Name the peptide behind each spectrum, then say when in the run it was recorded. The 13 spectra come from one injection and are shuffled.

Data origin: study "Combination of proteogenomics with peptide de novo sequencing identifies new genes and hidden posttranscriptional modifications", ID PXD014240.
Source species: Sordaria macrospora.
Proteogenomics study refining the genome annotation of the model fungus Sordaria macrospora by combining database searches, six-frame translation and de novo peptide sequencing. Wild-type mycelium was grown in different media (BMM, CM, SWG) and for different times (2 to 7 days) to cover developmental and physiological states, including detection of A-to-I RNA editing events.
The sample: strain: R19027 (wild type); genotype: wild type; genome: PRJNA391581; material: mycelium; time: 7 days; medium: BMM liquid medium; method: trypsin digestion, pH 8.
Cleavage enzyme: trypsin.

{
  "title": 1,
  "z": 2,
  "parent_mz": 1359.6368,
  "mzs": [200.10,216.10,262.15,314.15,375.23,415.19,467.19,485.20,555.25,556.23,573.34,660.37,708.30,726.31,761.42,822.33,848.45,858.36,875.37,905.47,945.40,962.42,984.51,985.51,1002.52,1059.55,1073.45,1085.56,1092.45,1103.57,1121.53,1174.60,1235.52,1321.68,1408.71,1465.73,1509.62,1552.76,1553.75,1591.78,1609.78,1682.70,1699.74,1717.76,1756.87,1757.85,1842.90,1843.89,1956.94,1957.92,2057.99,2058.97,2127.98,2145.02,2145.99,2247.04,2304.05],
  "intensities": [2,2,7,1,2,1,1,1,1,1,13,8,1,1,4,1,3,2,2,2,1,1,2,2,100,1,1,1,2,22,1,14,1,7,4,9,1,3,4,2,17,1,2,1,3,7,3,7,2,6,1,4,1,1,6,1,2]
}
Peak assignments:
  262.15 y2
  375.23 y3
  573.34 y5
  660.37 y6
  761.42 y7
  848.45 y8
  905.47 y9
  1002.52 y10
  1103.57 y11
  1174.60 y12
  1321.68 y13
  1408.71 y14
  1465.73 y15
  1552.76 y16
  1609.78 y17
  1756.87 y18
  1843.89 y19
  1957.92 y20
  2058.97 y21
  2145.99 y22
  2247.04 y23
  2304.05 y24
  200.10 b2
  314.15 b3
  415.19 b4
  875.37 b9
  962.42 b10
  984.51 y10-H2O
  985.51 y10-NH3
  1085.56 y11-H2O
  1591.78 y17-H2O
  2127.98 y22-H2O
  555.25 b6-H2O
  556.23 b6-NH3
  858.36 b9-NH3
  945.40 b10-NH3
  1092.45 b11-NH3
  1235.52 b13-H2O
  1699.74 b18-NH3
  216.10 int. NT
  1553.75 y16 M+1
Call: AQNTGTSTNSFGSGSFATPGSTSPTISR
Confidence in the match: confident, 99%
tR = 48.9 min

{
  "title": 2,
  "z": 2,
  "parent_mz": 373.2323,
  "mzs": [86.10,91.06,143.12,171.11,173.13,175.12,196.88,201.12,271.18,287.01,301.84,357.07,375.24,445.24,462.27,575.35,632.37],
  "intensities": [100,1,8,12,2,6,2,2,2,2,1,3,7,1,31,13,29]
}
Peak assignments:
  175.12 y1
  375.24 y3
  462.27 y4
  575.35 y5
  632.37 y6
  171.11 b2
  271.18 y2-NH3
  445.24 y4-NH3
  143.12 a2
  173.13 int. LS-CO
  201.12 int. LS
  86.10 immonium L/I
Call: LGLSSLR
Confidence in the match: confident, 99%
tR = 31.8 min

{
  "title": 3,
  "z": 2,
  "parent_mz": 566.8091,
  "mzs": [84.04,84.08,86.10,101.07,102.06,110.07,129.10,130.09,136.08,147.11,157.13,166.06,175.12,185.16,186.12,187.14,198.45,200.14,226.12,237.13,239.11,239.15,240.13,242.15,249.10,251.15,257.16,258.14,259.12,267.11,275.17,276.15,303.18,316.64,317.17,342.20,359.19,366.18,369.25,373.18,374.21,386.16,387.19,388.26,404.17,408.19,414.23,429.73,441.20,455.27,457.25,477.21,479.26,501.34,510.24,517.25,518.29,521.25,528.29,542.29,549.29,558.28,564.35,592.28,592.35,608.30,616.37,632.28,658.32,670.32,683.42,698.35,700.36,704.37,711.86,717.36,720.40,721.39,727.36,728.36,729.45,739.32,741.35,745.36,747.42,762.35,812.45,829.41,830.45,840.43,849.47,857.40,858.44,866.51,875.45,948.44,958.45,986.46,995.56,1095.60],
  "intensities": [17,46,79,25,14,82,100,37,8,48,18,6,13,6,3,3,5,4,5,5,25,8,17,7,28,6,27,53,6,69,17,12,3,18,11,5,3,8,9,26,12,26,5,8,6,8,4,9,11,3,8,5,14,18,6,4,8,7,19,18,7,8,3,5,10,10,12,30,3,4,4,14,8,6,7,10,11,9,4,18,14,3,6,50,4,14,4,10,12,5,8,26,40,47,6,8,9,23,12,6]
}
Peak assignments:
  147.11 y1
  275.17 y2
  388.26 y3
  501.34 y4
  616.37 y5
  729.45 y6
  866.51 y7
  995.56 y8
  267.11 b2
  404.17 b3
  517.25 b4
  632.28 b5
  316.64 b5++
  745.36 b6
  373.18 b6++
  858.44 b7
  429.73 b7++
  129.10 y1-H2O
  130.09 y1-NH3
  257.16 y2-H2O
  258.14 y2-NH3
  249.10 b2-H2O
  386.16 b3-H2O
  727.36 b6-H2O
  239.11 a2
  717.36 a6
  830.45 a7
  242.15 int. LQ
  251.15 int. HL
  342.20 int. LDL
  366.18 int. HLD
  479.26 int. HLDL
  84.04 immonium E-H2O
  84.08 immonium K-NH3
  86.10 immonium L/I
  101.07 immonium Q
  102.06 immonium E
  110.07 immonium H
Call: HEHLDLLQK
Confidence in the match: confident, 99%
Another precursor seems to contribute: AKDGAGSATLSM[Oxidation]AM[Oxidation]AGAR/3 at m/z 566.60, with y1 175.12, b2 200.14, y3 303.18, y4 374.21, y5 521.25, y7 739.32
tR = 16.4 min

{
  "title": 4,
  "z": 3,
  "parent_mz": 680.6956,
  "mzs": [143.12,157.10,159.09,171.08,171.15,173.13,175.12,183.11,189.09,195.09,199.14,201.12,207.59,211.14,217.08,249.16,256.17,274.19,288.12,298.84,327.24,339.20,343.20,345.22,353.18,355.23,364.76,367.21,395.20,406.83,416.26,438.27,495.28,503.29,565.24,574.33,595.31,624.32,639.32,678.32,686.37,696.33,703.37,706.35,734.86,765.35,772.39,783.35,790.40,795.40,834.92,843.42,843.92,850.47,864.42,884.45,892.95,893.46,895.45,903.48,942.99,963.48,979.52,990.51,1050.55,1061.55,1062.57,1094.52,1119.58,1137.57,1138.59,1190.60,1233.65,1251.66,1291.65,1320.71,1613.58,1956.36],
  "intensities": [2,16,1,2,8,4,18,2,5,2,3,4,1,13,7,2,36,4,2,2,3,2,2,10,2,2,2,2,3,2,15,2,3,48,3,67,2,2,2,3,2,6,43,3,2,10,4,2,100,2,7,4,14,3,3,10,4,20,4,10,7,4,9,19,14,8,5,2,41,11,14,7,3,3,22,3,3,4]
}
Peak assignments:
  175.12 y1
  274.19 y2
  345.22 y3
  416.26 y4
  503.29 y5
  574.33 y6
  703.37 y7
  790.40 y8
  903.48 y9
  990.51 y10
  1061.55 y11
  1190.60 y12
  1291.65 y13
  843.42 y17++
  892.95 y18++
  157.10 b2
  256.17 b3
  355.23 b4
  850.47 b9
  979.52 b10
  1050.55 b11
  1137.57 b12
  772.39 y8-H2O
  706.35 y14-NH3++
  734.86 y15-NH3++
  834.92 y17-NH3++
  884.45 y18-NH3++
  1119.58 b12-H2O
  327.24 a4
  171.15 int. VV-CO
  173.13 int. SL-CO
  183.11 int. SL-H2O
  189.09 int. SE-CO
  195.09 int. GH
  199.14 int. VV
  201.12 int. SL
  217.08 int. SE
  288.12 int. EAS
  395.20 int. SLGH
Call: GVVVSLGHTEASLSEASAAVR
Confidence in the match: confident, 99%
tR = 50.8 min

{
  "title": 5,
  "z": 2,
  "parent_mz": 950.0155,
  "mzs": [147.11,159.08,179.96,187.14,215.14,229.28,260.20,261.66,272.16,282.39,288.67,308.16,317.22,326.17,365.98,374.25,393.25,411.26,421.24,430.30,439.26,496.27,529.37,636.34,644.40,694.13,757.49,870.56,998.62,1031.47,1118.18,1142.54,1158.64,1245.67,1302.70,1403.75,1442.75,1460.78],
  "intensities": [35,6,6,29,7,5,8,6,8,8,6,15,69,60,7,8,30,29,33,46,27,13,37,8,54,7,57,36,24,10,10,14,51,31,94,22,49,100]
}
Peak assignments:
  147.11 y1
  260.20 y2
  317.22 y3
  430.30 y4
  529.37 y5
  644.40 y6
  757.49 y7
  870.56 y8
  998.62 y9
  1158.64 y10
  1245.67 y11
  1302.70 y12
  1403.75 y13
  1460.78 y14
  326.17 b3
  439.26 b4
  496.27 b5
  1142.54 b11
  1442.75 y14-H2O
  308.16 b3-H2O
  421.24 b4-H2O
  636.34 b7-H2O
  411.26 a4
  159.08 int. GT
  187.14 int. IT-CO
  215.14 int. IT
  272.16 int. TIG
Call: [Gln->pyro-Glu]-QITIGTGSC[Carbamidomethyl]QLLDVLGLK
Confidence in the match: confident, 99%
tR = 119.4 min

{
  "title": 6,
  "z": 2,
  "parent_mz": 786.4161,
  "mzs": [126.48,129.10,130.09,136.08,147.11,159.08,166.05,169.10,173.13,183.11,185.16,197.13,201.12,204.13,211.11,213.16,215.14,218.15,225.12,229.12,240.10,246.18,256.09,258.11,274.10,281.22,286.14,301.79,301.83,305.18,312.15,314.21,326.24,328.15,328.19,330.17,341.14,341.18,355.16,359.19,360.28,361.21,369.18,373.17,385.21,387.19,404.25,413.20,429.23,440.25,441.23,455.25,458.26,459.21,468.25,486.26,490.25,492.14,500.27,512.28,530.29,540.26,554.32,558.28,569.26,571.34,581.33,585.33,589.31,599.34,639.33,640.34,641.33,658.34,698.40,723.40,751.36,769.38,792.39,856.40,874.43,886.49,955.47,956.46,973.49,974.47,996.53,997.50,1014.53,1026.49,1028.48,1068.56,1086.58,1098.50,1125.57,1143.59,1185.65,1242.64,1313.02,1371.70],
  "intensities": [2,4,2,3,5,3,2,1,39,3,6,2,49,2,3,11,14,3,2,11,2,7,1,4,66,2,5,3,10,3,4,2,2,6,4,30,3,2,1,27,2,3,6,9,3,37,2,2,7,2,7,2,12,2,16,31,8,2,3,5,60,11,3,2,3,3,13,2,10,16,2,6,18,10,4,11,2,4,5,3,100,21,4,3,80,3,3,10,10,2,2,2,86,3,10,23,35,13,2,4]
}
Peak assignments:
  147.11 y1
  218.15 y2
  305.18 y3
  530.29 y6
  658.34 y7
  874.43 y9
  973.49 y10
  1086.58 y11
  1185.65 y12
  159.08 b2
  274.10 b3
  387.19 b4
  486.26 b5
  599.34 b6
  698.40 b7
  129.10 y1-H2O
  130.09 y1-NH3
  201.12 y2-NH3
  512.28 y6-H2O
  640.34 y7-H2O
  641.33 y7-NH3
  769.38 y8-H2O
  856.40 y9-H2O
  956.46 y10-NH3
  1068.56 y11-H2O
  256.09 b3-H2O
  369.18 b4-H2O
  468.25 b5-H2O
  581.33 b6-H2O
  359.19 a4
  458.26 a5
  571.34 a6
  169.10 int. PA
  185.16 int. IV-CO
  213.16 int. IV
  229.12 int. DI
  240.10 int. EQ-H2O
  258.11 int. EQ
  286.14 int. GDI
  326.24 int. IVL
  328.19 int. DIV
  355.16 int. EQP
  385.21 int. GDIV
Call: TGDIVLVSEQPAGSAK
Confidence in the match: confident, 99%
Another precursor seems to contribute: TVEVEQTPVVEDVK/2 at m/z 786.41, with y2 246.18, b3 330.17, y3 361.21, b4 429.23, y4 490.25, b5 558.28, y8 886.49, y10 1143.59, y12 1371.70
tR = 41.3 min

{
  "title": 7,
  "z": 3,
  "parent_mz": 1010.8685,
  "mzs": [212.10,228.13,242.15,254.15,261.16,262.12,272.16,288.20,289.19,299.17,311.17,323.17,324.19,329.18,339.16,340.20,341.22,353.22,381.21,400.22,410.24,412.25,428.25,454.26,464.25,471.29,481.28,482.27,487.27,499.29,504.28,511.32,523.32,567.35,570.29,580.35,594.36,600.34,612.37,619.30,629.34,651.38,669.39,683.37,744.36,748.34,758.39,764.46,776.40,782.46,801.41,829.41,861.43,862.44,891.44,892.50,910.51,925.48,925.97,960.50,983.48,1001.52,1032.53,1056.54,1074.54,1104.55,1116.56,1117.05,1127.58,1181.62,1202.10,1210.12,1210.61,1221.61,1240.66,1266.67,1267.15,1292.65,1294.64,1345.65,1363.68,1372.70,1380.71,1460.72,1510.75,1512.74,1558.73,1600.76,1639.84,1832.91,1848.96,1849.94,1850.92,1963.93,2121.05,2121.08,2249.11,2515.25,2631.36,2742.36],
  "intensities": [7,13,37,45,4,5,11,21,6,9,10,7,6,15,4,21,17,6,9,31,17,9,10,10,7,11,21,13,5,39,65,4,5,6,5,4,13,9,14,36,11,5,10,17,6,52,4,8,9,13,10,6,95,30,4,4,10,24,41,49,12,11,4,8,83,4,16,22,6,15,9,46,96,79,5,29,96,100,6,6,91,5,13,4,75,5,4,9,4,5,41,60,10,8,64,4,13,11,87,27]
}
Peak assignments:
  288.20 y2
  504.28 y4
  619.30 y5
  748.34 y6
  861.43 y7
  960.50 y8
  1074.54 y9
  1221.61 y10
  1292.65 y11
  1363.68 y12
  1510.75 y13
  1849.94 y16
  925.48 y16++
  1032.53 y18++
  2121.05 y19
  2249.11 y20
  1181.62 y21++
  1210.12 y22++
  1266.67 y23++
  2631.36 y24
  272.16 b3
  400.22 b4
  499.29 b5
  612.37 b6
  669.39 b7
  1056.54 y9-H2O
  1832.91 y16-NH3
  1116.56 y20-NH3++
  2515.25 y23-NH3
  254.15 b3-H2O
  481.28 b5-H2O
  482.27 b5-NH3
  594.36 b6-H2O
  651.38 b7-H2O
  764.46 b8-H2O
  471.29 a5
  212.10 int. PN
  228.13 int. QV
  242.15 int. IQ
  262.12 int. FN
  299.17 int. GLQ
  311.17 int. SIQ-H2O
  329.18 int. SIQ
  340.20 int. PNK
  341.22 int. IQV
  412.25 int. LGLQ
  428.25 int. SIQV
  487.27 int. PNKF
  629.34 int. PNKFAA
  1210.61 y22++ M+1
Call: ASIQVLGLQGVDPNKFAAFNVLEDSELR
Confidence in the match: confident, 99%
tR = 96.2 min

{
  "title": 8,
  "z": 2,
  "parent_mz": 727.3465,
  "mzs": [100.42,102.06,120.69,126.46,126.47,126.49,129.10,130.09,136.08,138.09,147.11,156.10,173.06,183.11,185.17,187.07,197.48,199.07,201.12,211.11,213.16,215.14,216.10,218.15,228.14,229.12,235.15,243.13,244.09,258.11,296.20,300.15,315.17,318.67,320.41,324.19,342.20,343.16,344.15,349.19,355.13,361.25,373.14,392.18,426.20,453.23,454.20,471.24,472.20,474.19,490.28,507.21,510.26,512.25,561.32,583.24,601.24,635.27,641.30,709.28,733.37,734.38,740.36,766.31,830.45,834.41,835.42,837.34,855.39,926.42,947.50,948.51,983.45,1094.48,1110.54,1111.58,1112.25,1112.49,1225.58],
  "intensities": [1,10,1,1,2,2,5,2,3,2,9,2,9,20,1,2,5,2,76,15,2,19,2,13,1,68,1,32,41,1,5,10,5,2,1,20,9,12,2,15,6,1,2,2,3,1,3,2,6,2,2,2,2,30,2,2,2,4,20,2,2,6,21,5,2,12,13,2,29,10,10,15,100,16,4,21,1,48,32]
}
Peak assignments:
  147.11 y1
  218.15 y2
  349.19 y3
  512.25 y4
  641.30 y5
  740.36 y6
  855.39 y7
  926.42 y8
  983.45 y9
  1112.49 y10
  1225.58 y11
  229.12 b2
  342.20 b3
  471.24 b4
  129.10 y1-H2O
  130.09 y1-NH3
  1094.48 y10-H2O
  211.11 b2-H2O
  324.19 b3-H2O
  453.23 b4-H2O
  510.26 b5-H2O
  102.06 a1
  201.12 a2
  185.17 int. VL-CO
  187.07 int. EG
  213.16 int. VL
  215.14 int. LE-CO
  243.13 int. LE
  258.11 int. EGA
  300.15 int. LEG
  373.14 int. EGAD
  392.18 int. VEY
  136.08 immonium Y
Call: EVLEGADVEYMAK
Confidence in the match: confident, 99%
Another precursor seems to contribute: DGAVYITGDAETIK/2 at m/z 726.86, with b2 173.06, b3 244.09, b4 343.16, y3 361.25, y4 490.28, y5 561.32, y7 733.37, y9 947.50
tR = 47.3 min

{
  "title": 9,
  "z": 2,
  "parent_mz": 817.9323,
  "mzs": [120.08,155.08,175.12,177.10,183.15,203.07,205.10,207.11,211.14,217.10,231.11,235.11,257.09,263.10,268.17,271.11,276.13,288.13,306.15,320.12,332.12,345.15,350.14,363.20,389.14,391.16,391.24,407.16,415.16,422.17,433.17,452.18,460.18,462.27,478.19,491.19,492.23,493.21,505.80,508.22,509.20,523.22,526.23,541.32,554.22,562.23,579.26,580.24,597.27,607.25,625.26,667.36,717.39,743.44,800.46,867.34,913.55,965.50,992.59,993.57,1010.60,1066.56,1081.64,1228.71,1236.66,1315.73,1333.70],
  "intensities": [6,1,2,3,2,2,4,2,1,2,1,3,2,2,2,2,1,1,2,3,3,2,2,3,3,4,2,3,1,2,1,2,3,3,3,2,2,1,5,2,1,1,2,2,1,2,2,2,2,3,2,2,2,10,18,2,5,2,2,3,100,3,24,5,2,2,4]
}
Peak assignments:
  175.12 y1
  363.20 y3
  462.27 y4
  743.44 y7
  800.46 y8
  913.55 y9
  1010.60 y10
  505.80 y10++
  1081.64 y11
  541.32 y11++
  1228.71 y12
  1315.73 y13
  205.10 b2
  320.12 b3
  407.16 b4
  554.22 b5
  625.26 b6
  992.59 y10-H2O
  993.57 y10-NH3
  389.14 b4-H2O
  607.25 b6-H2O
  177.10 a2
  526.23 a5
  155.08 int. GP
  183.15 int. PL-CO
  203.07 int. DS
  207.11 int. SF-CO
  211.14 int. PL
  217.10 int. SF-H2O
  235.11 int. SF
  263.10 int. FD
  268.17 int. PLG
  288.13 int. SFA-H2O
  306.15 int. SFA
  332.12 int. FDS-H2O
  350.14 int. FDS
  120.08 immonium F
Call: GFDSFAPLGPALVSTR
Confidence in the match: confident, 99%
tR = 78.9 min

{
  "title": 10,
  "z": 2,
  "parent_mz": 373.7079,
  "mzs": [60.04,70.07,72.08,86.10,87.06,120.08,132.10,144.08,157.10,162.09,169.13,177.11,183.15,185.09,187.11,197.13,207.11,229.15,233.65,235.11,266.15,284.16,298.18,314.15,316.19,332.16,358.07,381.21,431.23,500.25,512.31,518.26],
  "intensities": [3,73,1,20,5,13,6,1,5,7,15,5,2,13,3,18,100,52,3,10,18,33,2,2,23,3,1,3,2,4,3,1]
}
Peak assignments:
  132.10 y1
  229.15 y2
  316.19 y3
  512.31 y5
  235.11 b2
  332.16 b3
  431.23 b4
  518.26 b5
  298.18 y3-H2O
  314.15 b3-H2O
  500.25 b5-H2O
  60.04 a1
  207.11 a2
  157.10 int. SP-CO
  169.13 int. PV-CO
  185.09 int. SP
  187.11 int. VS
  197.13 int. PV
  266.15 int. PVS-H2O
  284.16 int. PVS
  381.21 int. PVSP
  70.07 immonium P
  72.08 immonium V
  86.10 immonium L/I
  120.08 immonium F
Call: SFPVSPI
Confidence in the match: confident, 99%
tR = 63.5 min

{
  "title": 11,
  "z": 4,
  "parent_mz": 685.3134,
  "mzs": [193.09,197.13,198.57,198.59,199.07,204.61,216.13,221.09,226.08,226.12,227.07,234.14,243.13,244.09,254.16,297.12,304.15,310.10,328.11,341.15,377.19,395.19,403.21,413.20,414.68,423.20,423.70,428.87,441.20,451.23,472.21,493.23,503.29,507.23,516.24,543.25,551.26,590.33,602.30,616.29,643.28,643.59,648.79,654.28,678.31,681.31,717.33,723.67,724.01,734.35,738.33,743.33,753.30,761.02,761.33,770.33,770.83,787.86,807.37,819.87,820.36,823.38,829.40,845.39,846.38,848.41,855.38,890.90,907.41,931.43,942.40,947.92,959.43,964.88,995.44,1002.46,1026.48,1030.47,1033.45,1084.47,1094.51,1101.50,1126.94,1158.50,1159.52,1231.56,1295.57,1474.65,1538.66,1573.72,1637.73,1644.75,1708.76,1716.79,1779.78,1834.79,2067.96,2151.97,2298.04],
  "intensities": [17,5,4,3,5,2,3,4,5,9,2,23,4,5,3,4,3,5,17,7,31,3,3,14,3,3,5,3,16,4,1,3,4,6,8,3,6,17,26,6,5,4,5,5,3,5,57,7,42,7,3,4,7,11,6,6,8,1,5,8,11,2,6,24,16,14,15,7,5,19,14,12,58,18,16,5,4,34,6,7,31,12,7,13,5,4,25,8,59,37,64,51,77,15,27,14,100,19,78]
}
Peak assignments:
  503.29 y4
  590.33 y5
  848.41 y7
  995.44 y8
  1158.50 y9
  1295.57 y10
  1538.66 y12
  1637.73 y13
  1708.76 y14
  1779.78 y15
  221.09 b2
  377.19 b3
  602.30 b5
  717.33 b6
  845.39 b7
  423.20 b7++
  959.43 b8
  1030.47 b9
  1101.50 b10
  551.26 b10++
  855.38 b22+++
  1094.51 y9-CH4SO
  1474.65 y12-CH4SO
  1573.72 y13-CH4SO
  846.38 y14-NH3++
  1002.46 y17-H2O++
  2298.04 y20-CH4SO
  414.68 b7-NH3++
  942.40 b8-NH3
  507.23 b9-NH3++
  1084.47 b10-NH3
  931.43 a8
  226.12 int. PQ
  244.09 int. QD
  254.16 int. RP
  341.15 int. PQD
Call: GYRPQDQNAAVNEHYM[Oxidation]EESAKER
Confidence in the match: confident, 99%
tR = 12.5 min

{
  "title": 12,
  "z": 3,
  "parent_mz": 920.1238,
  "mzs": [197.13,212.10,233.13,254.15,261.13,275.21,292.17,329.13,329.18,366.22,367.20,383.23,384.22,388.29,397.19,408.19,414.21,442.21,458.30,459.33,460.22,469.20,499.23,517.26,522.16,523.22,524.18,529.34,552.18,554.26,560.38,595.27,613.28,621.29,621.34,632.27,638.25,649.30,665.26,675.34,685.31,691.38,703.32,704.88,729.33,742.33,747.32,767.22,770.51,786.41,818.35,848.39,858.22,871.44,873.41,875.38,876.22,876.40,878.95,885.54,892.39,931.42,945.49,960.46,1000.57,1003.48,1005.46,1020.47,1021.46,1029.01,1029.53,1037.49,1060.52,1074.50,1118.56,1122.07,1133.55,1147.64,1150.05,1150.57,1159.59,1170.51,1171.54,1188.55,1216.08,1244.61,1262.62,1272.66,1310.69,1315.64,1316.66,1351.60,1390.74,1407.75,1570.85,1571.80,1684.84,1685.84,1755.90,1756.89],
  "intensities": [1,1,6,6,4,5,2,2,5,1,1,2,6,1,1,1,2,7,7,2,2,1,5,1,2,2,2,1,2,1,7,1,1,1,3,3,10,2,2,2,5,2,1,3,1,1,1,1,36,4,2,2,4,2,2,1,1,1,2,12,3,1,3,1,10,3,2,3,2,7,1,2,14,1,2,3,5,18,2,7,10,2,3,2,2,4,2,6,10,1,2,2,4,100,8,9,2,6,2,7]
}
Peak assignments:
  275.21 y2
  388.29 y3
  459.33 y4
  560.38 y5
  770.51 y7
  885.54 y8
  1000.57 y9
  1147.64 y10
  1310.69 y11
  1407.75 y12
  1684.84 y14
  1755.90 y15
  1150.05 y21++
  329.18 b4
  460.22 b5
  703.32 b7
  1003.48 b11
  1074.50 b12
  1188.55 b13
  1351.60 b14
  1390.74 y12-NH3
  254.15 b3-H2O
  442.21 b5-H2O
  499.23 b6-H2O
  685.31 b7-H2O
  742.33 b8-H2O
  1171.54 b13-NH3
  233.13 int. YP-CO
  261.13 int. YP
  383.23 int. PITA
  408.19 int. PYF
  523.22 int. PYFD
  638.25 int. PYFDD
Call: GTLGMGWGSGVANYPYFDDPITAIKK
Confidence in the match: confident, 99%
tR = 80.6 min

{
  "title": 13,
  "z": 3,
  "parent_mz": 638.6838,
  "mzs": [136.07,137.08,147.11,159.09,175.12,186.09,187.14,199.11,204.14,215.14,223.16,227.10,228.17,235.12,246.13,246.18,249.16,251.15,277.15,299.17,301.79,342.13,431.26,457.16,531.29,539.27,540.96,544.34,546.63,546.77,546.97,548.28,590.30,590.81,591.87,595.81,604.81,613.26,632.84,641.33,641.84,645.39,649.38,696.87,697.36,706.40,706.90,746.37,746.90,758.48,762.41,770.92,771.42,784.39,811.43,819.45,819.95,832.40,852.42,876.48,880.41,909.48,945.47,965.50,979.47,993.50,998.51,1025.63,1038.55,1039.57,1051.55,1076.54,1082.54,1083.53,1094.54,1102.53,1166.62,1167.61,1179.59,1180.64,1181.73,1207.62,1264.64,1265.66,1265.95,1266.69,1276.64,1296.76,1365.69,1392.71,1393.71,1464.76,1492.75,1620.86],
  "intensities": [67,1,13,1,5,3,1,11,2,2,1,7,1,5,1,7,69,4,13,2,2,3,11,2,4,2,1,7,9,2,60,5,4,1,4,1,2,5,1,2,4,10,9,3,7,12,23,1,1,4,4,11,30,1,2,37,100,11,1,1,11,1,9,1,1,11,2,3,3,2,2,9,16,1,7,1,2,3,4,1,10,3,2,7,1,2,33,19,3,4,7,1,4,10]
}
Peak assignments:
  147.11 y1
  246.18 y2
  431.26 y4
  544.34 y5
  645.39 y6
  758.48 y7
  1025.63 y10
  1181.73 y11
  1296.76 y12
  706.40 y13++
  819.45 y15++
  546.63 y15+++
  277.15 b2
  228.17 y2-H2O
  762.41 y14-NH3++
  1620.86 y15-NH3
  249.16 a2
  299.17 int. LGQ
  342.13 int. PED
  457.16 int. PEDD
  613.26 int. PEDDR
Call: YLPEDDRPGLLTLGQVK
Confidence in the match: confident, 99%
tR = 57.2 min